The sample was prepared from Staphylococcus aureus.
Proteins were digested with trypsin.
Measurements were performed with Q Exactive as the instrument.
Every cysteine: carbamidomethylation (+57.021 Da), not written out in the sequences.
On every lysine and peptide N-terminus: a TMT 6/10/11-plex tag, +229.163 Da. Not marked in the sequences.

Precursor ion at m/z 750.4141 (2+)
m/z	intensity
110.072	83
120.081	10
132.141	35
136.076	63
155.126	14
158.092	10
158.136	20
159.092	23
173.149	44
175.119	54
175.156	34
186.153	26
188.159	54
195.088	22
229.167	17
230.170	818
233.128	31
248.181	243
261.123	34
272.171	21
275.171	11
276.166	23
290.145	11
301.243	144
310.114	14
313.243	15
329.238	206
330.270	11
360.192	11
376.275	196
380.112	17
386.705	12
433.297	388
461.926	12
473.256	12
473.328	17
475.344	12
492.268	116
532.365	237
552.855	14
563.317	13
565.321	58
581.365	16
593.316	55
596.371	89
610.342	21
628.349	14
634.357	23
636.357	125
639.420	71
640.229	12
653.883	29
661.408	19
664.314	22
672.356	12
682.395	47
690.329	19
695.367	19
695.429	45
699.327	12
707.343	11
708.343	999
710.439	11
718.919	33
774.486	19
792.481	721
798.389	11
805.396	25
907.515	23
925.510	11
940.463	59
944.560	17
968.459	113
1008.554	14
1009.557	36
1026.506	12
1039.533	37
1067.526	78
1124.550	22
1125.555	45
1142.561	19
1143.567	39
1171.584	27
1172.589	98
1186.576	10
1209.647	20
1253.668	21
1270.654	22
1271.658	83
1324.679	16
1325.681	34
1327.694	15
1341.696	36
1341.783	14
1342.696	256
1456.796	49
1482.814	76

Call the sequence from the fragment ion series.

Converting the precursor at m/z 750.4141 (2+) to neutral mass gives 1498.814 Da.

y series, read from the C-terminus, beginning at water plus a proton (19.018):
y1 376.275: +357.257 = K(+229.16)
y2 433.297: +57.022 = G
y3 532.365: +99.068 = V
y4 695.429: +163.064 = Y
y5 792.481: +97.052 = P
y6 907.515: +115.034 = D
y7 1008.554: +101.039 = T
y8 1171.584: +163.030 = M(+31.99)
MH+ minus the last y ion: 328.24 = V with the terminal +229.16

Beginning at a proton (1.007), read the b ions from the N-terminus:
b1 329.238: +328.231 = V with the terminal +229.16
b2 492.268: +163.030 = M(+31.99)
b3 593.316: +101.048 = T
b4 708.343: +115.027 = D
b5 805.396: +97.053 = P
b6 968.459: +163.063 = Y
b7 1067.526: +99.067 = V
b8 1124.550: +57.024 = G
Delta (MH+ - H2O - last b): 357.26 = K(+229.16)

It matches VM[+31.9898]TDPYVGK, which is 1498.811 Da by calculation.

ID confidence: 90%
Assigned peaks:
ion	m/z
y1	376.275
y2	433.297
y3	532.365
y4	695.429
y5	792.481
y6	907.515
y7	1008.554
y8	1171.584
b1	329.238
b2	492.268
b3	593.316
b4	708.343
b5	805.396
b6	968.459
b7	1067.526
b8	1124.550
b4-H2O	690.329
a1	301.243
a3	565.321
a6	940.463
a7	1039.533
internal-PY-CO	233.128
internal-PY	261.123
internal-PYV	360.192
internal-M[+31.9898]TD	380.112
immonium Y	136.076
cleaved tag	230.170